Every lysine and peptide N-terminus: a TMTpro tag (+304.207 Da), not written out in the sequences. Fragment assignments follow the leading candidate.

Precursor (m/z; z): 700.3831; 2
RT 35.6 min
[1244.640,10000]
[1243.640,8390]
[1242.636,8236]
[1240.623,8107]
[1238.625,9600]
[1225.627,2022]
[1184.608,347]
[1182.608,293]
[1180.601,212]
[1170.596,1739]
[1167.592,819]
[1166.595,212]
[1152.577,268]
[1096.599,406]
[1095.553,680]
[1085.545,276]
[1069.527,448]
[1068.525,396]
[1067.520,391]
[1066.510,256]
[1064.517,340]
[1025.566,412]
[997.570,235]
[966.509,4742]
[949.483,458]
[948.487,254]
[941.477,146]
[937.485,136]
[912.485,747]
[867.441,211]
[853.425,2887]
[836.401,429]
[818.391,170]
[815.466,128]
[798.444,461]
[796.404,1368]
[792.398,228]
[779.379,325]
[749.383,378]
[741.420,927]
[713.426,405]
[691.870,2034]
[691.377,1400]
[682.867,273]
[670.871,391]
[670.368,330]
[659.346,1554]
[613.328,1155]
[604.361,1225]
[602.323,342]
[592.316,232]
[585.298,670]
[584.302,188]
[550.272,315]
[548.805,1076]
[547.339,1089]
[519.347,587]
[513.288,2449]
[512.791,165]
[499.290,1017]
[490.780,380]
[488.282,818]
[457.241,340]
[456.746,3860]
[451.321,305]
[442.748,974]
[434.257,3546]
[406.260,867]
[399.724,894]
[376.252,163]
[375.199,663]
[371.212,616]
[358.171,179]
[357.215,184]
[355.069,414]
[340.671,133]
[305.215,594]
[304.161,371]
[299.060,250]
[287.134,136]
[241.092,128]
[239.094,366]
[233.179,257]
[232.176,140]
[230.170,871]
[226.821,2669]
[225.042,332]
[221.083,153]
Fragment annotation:
304.161 y2
375.199 y3
488.282 y4
602.323 y5
659.346 y6
796.404 y7
853.425 y8
966.509 y9
434.257 b1
547.339 b2
604.361 b3
741.420 b4
798.444 b5
399.724 b5^2+
912.485 b6
456.746 b6^2+
1025.566 b7
513.288 b7^2+
1096.599 b8
548.805 b8^2+
613.328 b9^2+
287.134 y2-NH3
358.171 y3-NH3
585.298 y5-NH3
779.379 y7-NH3
836.401 y8-NH3
949.483 y9-NH3
406.260 a1
519.347 a2
713.426 a4
997.570 a7
691.377 p-H2O^2+
691.870 p-NH3^2+
305.215 whole tag
Sequences that fit: {"EIGHGNLAER": "99%"}
Precursor error: -1.7 ppm | Share of listed intensity explained: 37% | Bond coverage: 9 of 9 | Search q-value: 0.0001 | Precursor neutral mass: 1398.752 Da | Residues whose order the peaks leave open: none

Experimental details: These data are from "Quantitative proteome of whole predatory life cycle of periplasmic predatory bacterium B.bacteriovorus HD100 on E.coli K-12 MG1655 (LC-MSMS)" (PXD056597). Species: Bdellovibrio bacteriovorus HD100. Sample details: strain: HD100 and K-12 MG1655; material: cell pellet; genotype: wild type; medium: Ca/HEPES buffer. Proteolysis was carried out with trypsin. Instrument used: Orbitrap Fusion Lumos.